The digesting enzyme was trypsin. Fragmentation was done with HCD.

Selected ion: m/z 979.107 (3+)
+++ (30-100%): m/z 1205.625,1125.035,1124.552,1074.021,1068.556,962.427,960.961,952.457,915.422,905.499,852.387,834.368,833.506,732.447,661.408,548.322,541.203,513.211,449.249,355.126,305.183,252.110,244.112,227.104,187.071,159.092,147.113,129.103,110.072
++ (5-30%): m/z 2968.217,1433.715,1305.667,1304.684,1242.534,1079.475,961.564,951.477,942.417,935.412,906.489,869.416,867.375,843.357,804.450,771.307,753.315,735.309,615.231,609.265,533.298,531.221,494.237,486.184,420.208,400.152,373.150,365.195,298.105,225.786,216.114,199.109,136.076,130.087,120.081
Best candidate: EGEGWETPESGDEVEVHYTGTLLDGTK
Estimated probability: 0.99
Could also be: none
Modifications: none
Molecular formula: C126H187N31O50
Intensity explained: 54%
Bonds covered: 14 of 26
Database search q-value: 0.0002
Observed mass: 2934.299 Da
Residues the ladder does not order: E1-G2, E3-E6, P8-E9, S10-V14, G20-L22, G25-T26
Annotated peaks: 110.07 imm H; 129.10 y1-18; 130.09 y1-17; 136.08 imm Y; 147.11 y1; 159.09 imm W; 187.07 b2; 199.11 internal-TP; 227.10 internal-PE; 298.11 b3-18; 305.18 y3; 355.13 b4-18; 373.15 internal-EGW; 420.21 y4; 486.18 internal-PESGD; 533.30 y5; 541.20 b5-18; 615.23 internal-PESGDE; 771.31 b7-18; 804.45 y8; 905.50 y9; 952.46 y18-17(2+); 960.96 y18(2+); 1068.56 y10; 1074.02 y20(2+); 1124.55 y21(2+); 1205.63 y11; 1304.68 y12; 1433.72 y13